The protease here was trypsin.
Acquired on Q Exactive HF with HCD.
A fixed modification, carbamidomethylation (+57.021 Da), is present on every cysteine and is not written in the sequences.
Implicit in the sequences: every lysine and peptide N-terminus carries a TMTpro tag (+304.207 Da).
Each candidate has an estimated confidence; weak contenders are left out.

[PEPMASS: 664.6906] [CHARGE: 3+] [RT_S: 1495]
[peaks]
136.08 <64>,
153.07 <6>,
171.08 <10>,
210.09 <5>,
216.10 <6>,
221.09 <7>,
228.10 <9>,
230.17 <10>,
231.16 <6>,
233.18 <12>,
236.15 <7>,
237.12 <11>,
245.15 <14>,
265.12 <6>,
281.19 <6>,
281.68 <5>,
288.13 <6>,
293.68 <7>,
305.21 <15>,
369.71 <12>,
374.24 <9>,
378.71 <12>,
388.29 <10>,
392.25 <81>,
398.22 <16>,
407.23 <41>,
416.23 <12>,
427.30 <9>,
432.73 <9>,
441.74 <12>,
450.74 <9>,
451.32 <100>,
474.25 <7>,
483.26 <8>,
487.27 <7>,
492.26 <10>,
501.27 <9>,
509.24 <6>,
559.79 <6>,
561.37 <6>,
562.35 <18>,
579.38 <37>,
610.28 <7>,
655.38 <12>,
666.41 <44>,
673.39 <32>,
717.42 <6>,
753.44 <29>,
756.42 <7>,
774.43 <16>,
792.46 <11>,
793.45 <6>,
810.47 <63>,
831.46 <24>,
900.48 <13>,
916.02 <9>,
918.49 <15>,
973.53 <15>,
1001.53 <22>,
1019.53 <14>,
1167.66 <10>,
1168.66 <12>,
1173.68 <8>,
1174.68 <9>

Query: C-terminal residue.
K, lysine.

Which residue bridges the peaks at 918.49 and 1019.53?
Subtraction gives 101.04, which matches the residue mass of threonine (T) (101.05).

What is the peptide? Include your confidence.
SPPSTGSTYGSSQK
P(correct): 99%

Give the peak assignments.
136.08 [imm(Y)]; 216.10 [int(SQ)]; 221.09 [int(YG)]; 237.12 [int(TY-CO)]; 265.12 [int(TY)]; 281.68 [y2-NH3 2+]; 305.21 [tag ion]; 392.25 [b1]; 451.32 [y1]; 487.27 [y6 2+]; 561.37 [y2-H2O]; 562.35 [y2-NH3]; 579.38 [y2]; 655.38 [b4-H2O]; 666.41 [y3]; 673.39 [b4]; 753.44 [y4]; 756.42 [b5-H2O]; 774.43 [b5]; 792.46 [y5-H2O]; 793.45 [y5-NH3]; 810.47 [y5]; 831.46 [b6]; 900.48 [b7-H2O]; 918.49 [b7]; 973.53 [y6]; 1001.53 [b8-H2O]; 1019.53 [b8]

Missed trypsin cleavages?
The peptide contains none.

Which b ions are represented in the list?
b1, b4, b5, b6, b7 and b8.